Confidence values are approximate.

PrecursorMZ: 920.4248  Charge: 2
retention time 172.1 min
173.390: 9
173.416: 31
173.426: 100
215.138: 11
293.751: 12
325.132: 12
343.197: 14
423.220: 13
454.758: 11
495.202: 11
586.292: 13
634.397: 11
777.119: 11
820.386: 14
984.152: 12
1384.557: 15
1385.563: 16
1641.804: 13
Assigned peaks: y3 +FEK = 423.220, y4 +Y = 586.292, y6 +SF = 820.386, y11 = 1384.557, b4 = 343.197, y11 iso1 = 1385.563
Proposed sequence: ATIGIDGDNYSFYFEK (0.90)
Chemical formula: C85H118N18O28
Theoretical neutral mass: 1838.8363 Da
Precursor mass error: -0.7 ppm
Cleavages seen: 5 of 15
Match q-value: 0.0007
Taxon: Enterocloster citroniae
Observed mass: 1838.835 Da

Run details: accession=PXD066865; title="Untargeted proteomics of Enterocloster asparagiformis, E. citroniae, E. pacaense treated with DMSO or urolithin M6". Experimental condition: material: cell lysate; treatment: vehicle (DMSO); time: 4 h. The protein sample was treated with trypsin for digestion. Mass spectrometer used: Orbitrap Fusion.